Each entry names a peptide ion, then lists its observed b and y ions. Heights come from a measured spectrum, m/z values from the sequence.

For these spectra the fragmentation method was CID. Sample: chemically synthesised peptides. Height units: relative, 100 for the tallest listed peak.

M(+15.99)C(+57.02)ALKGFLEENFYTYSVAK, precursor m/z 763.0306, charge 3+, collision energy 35
218.150	2	y2
308.073	6	b2
379.110	8	b3
404.250	11	y4
412.693	2	b7^2+
416.216	2	y7^2+
469.235	5	b8^2+
489.750	2	y8^2+
492.194	11	b4
533.757	13	b9^2+
546.772	3	y9^2+
567.314	22	y5
598.278	24	b10^2+
611.293	3	y10^2+
620.289	7	b5
655.299	42	b11^2+
668.361	56	y6
675.814	4	y11^2+
677.311	4	b6
728.834	68	b12^2+
732.356	16	y12^2+
805.891	6	y13^2+
810.365	8	b13^2+
824.379	9	b7
831.425	100	y7
834.401	3	y14^2+
860.889	8	b14^2+
898.449	9	y15^2+
937.463	13	b8
942.421	8	b15^2+
954.991	18	y16^2+
978.493	36	y8
985.937	6	b16^2+
990.509	27	y17^2+
1035.471	4	b17^2+
1066.506	11	b9
1070.990	10	b18^2+
1092.536	28	y9
1195.549	6	b10
1221.579	10	y10
1309.592	2	b11
1350.621	5	y11
1456.660	1	b12
1463.705	1	y12

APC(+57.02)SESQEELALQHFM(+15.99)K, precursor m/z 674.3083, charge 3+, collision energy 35
294.148	5	y2
329.128	9	b3
410.213	2	y6^2+
441.217	9	y3
445.731	7	y7^2+
502.273	9	y8^2+
545.202	7	b5
566.795	14	y9^2+
578.276	16	y4
631.316	7	y10^2+
632.234	5	b6
706.334	14	y5
738.861	30	y12^2+
760.293	5	b7
790.854	7	b14^2+
803.383	21	y13^2+
819.418	19	y6
846.898	81	y14^2+
864.388	9	b15^2+
889.336	5	b8
890.455	19	y7
926.914	100	y15^2+
937.906	9	b16^2+
975.440	5	y16^2+
1003.539	5	y8
1018.378	14	b9
1131.462	5	b10
1132.582	5	y9
1202.499	7	b11

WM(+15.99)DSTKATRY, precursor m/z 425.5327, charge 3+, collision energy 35
169.595	24	y2^2+
182.081	2	y1
255.637	2	y4^2+
319.685	3	y5^2+
334.122	3	b2
338.182	3	y2
370.208	2	y6^2+
383.165	2	b6^2+
413.725	63	y7^2+
418.684	2	b7^2+
439.230	9	y3
449.149	3	b3
471.238	22	y8^2+
510.267	20	y4
536.181	3	b4
544.756	100	y9^2+
547.258	2	b9^2+
638.362	2	y5

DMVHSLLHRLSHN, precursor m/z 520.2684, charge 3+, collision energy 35
247.075	20	b2
270.120	3	y2
313.672	1	y5^2+
346.143	4	b3
357.152	3	y3
382.202	6	y6^2+
398.705	2	b7^2+
438.744	56	y7^2+
467.234	14	b8^2+
470.236	9	y4
483.202	14	b4
495.286	8	y8^2+
538.802	45	y9^2+
545.285	3	b9^2+
570.234	3	b5
601.827	4	b10^2+
607.331	100	y10^2+
626.337	2	y5
645.343	6	b11^2+
656.865	60	y11^2+
683.318	2	b6
713.872	25	b12^2+
763.396	3	y6
796.402	2	b7
876.480	1	y7
989.564	1	y8

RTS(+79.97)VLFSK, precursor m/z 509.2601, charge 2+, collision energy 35
147.113	22	y1
234.145	50	y2
247.652	1	y4^2+
258.156	28	b2
381.213	100	y3
392.691	6	b6^2+
425.154	8	b3
431.210	2	y7^2+
436.207	5	b7^2+
494.297	39	y4
524.223	5	b4
593.366	61	y5
637.307	64	b5
760.364	21	y6
784.375	64	b6
861.412	7	y7
871.407	9	b7

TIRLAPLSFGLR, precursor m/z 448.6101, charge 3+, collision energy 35
246.650	17	y4^2+
278.184	13	b5^2+
288.203	6	y2
290.166	35	y5^2+
326.711	42	b6^2+
345.224	58	y3
346.708	8	y6^2+
383.253	100	b7^2+
395.235	50	y7^2+
426.769	71	b8^2+
492.293	44	y4
500.303	35	b9^2+
528.814	6	b10^2+
555.361	33	b5
565.346	10	y10^2+
579.325	79	y5
692.409	6	y6
765.498	19	b7
789.462	8	y7
852.530	10	b8

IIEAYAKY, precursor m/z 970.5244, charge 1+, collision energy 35
310.176	7	y2
356.218	5	b3
381.213	12	y3
427.255	19	b4
544.277	20	y4
590.318	40	b5
615.314	36	y5
661.356	100	b6
744.356	30	y6
789.451	41	b7
857.440	4	y7

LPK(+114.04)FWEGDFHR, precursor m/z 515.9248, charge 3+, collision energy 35
156.593	2	y2^2+
175.119	10	y1
211.144	5	b2
227.145	13	b3^2+
230.127	25	y3^2+
287.640	5	y4^2+
312.178	15	y2
316.151	45	y5^2+
380.672	10	y6^2+
393.719	18	b5^2+
453.282	12	b3
458.240	33	b6^2+
459.246	35	y3
473.712	13	y7^2+
486.751	15	b7^2+
544.264	8	b8^2+
547.246	15	y8^2+
574.273	20	y4
600.350	13	b4
617.798	2	b9^2+
631.295	100	y5
668.315	37	y9^2+
686.328	10	b10^2+
716.841	73	y10^2+
760.337	20	y6
786.430	25	b5
915.472	15	b6
1087.521	5	b8

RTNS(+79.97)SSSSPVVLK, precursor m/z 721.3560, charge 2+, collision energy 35
258.156	8	b2
260.197	43	y2
357.134	1	b6^2+
359.265	41	y3
365.229	3	y7^2+
372.199	8	b3
400.650	1	b7^2+
444.166	3	b8^2+
452.261	1	y9^2+
458.334	7	y4
492.693	7	b9^2+
539.197	5	b4
542.227	46	b10^2+
555.386	69	y5
591.761	23	b11^2+
592.782	14	y11^2+
626.229	11	b5
642.419	37	y6
643.305	5	y12^2+
648.303	12	b12^2+
729.451	11	y7
800.293	7	b7
816.483	27	y8
887.325	16	b8
903.515	100	y9
984.378	4	b9
1070.513	10	y10
1083.447	56	b10
1182.515	76	b11
1184.556	10	y11
1285.604	6	y12
1295.599	36	b12

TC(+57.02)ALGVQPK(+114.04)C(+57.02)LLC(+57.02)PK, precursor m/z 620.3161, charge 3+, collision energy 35
244.166	5	y2
262.086	12	b2
333.123	15	b3
404.196	9	y3
446.207	7	b4
503.228	8	b5
517.280	8	y4
535.277	1	b9^2+
565.296	100	y8^2+
602.297	20	b6
629.326	5	y9^2+
630.364	3	y5
678.860	29	y10^2+
707.371	42	y11^2+
728.376	2	b12^2+
730.355	10	b7
763.913	59	y12^2+
790.395	13	y6
799.431	98	y13^2+
808.391	13	b13^2+
856.918	3	b14^2+
879.447	6	y14^2+
1129.586	12	y8
1257.644	1	y9

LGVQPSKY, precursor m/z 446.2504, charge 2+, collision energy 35
171.113	5	b2
182.081	13	y1
270.181	18	b3
310.176	6	y2
311.663	2	y5^2+
355.713	2	b7^2+
361.198	11	y6^2+
397.208	3	y3
398.240	42	b4
494.261	100	y4
495.293	23	b5
582.325	4	b6
622.320	20	y5
710.420	18	b7
721.388	7	y6
778.409	12	y7

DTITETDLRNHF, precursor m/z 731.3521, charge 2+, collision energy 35
303.145	3	y2
417.188	3	y3
431.214	3	b4
566.773	100	y9^2+
573.289	8	y4
623.315	11	y10^2+
648.813	31	b11^2+
673.839	12	y11^2+
686.373	22	y5
776.331	3	b7
801.400	8	y6
902.448	12	y7
1031.490	8	y8
1045.516	6	b9
1132.538	11	y9
1159.559	6	b10

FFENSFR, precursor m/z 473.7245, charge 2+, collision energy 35
175.119	2	y1
295.144	35	b2
322.187	4	y2
400.190	6	y6^2+
409.219	6	y3
424.187	8	b3
523.262	21	y4
538.230	2	b4
625.262	1	b5
652.305	100	y5
799.373	9	y6

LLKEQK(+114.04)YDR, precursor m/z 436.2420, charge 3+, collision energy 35
175.119	3	y1
227.175	5	b2
290.146	1	y2
348.177	2	y4^2+
427.758	2	b6^2+
453.209	5	y3
484.313	1	b4
540.775	100	y7^2+
566.803	4	b8^2+
597.317	40	y8^2+